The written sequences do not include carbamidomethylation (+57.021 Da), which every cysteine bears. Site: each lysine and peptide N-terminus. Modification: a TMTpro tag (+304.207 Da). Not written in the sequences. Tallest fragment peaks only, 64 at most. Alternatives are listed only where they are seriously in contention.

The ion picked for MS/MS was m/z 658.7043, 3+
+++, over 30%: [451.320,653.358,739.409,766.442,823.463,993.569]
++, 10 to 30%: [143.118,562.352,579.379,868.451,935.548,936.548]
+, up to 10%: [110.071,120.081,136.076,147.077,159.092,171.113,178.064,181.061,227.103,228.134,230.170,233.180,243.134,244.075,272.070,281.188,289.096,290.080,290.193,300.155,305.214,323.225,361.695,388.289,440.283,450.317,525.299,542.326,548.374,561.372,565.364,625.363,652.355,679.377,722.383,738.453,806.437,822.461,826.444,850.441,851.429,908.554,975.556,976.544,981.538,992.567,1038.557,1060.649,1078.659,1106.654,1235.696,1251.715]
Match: YGQLGLGIECQK
P(correct): 99%
Monoisotopic mass: 1973.0901 Da
Explained intensity: 84%
Observed mass: 1973.091 Da
Order not shown by the fragments: Y1-G2
Peaks accounted for:
b5+	823.463
b3+	653.358
b7+	993.569
y1+	451.320
y3+	739.409
b4+	766.442
y4+	868.451
y2+	579.379
y2-NH3+	562.352
b6+	936.548
internal LG-CO	143.118
tag ion	305.214
a6+	908.554
y4-H2O+	850.441
b2+	525.299
internal LG	171.113
y6+	1038.557
a3+	625.363
internal EC-H2O	272.070
imm(Y)	136.076
a1+	440.283
b5-NH3+	806.437
b8+	1106.654
internal GLG	228.134
b7-H2O+	975.556
b9+	1235.696
internal CQ	289.096
y4-NH3+	851.429
y5+	981.538
y3-NH3+	722.383
internal EC	290.080
y2-H2O+	561.372
a8+	1078.659
y3-NH3++	361.695
internal IE	243.134
internal GIE	300.155
b7-NH3+	976.544
y2++	290.193

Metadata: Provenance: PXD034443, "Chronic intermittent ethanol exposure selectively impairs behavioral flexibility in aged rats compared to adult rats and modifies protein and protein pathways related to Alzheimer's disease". Sample organism: Rattus norvegicus. Conditions of this sample: material: hippocampus; time: young adult (8 weeks old at start); tmt mix: ethanol gavage and water gavage rats; fraction: 9. Enzyme: trypsin. For these measurements the instrument was Q Exactive HF.